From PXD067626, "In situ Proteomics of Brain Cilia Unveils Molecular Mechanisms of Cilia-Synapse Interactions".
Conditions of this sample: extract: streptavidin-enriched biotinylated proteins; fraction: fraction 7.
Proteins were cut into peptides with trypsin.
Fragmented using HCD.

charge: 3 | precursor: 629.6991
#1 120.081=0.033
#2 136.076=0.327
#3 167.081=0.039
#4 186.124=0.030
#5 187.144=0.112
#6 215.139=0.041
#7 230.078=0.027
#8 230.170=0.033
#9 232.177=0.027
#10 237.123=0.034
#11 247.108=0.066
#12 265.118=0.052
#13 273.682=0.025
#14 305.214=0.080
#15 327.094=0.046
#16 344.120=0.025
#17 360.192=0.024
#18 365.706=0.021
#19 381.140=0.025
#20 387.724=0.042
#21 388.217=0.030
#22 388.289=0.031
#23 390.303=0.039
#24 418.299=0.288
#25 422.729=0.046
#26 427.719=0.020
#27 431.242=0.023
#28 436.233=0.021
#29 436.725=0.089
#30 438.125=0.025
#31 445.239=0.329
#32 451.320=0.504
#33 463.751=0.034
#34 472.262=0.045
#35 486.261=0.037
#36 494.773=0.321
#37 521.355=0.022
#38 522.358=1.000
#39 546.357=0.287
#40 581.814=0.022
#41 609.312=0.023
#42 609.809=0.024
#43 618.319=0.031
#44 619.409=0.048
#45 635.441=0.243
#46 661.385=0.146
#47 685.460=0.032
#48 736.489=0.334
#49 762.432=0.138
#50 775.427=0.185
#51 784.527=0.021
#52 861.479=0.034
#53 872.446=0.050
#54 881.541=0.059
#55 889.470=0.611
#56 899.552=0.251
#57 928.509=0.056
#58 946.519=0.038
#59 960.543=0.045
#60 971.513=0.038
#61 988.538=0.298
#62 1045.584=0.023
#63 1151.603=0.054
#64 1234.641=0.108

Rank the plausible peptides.
[TMTpro]-LQN[Deamidated]NNVYTIAK[TMTpro] (0.98)

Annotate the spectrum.
136.076 immonium Y | 187.144 int(TI-CO) | 215.139 int(TI) | 230.078 int(N[Deamidated]N) | 237.123 int(YT-CO) | 247.108 int(YT-H2O) | 265.118 int(YT) | 305.214 tag ion | 344.120 int(N[Deamidated]NN) | 390.303 a1 | 418.299 b1 | 451.320 y1 | 522.358 y2 | 546.357 b2 | 635.441 y3 | 661.385 b3 | 736.489 y4 | 775.427 b4 | 861.479 a5 | 872.446 b5-NH3 | 881.541 y5-H2O | 889.470 b5 | 899.552 y5 | 960.543 a6 | 971.513 b6-NH3 | 988.538 b6 | 1151.603 b7 | 1234.641 b8-H2O

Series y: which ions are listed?
y1, y2, y3, y4 and y5.

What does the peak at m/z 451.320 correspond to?
m/z: 451.320 | Ion: y1 | Description: the last residue (K), charge 1+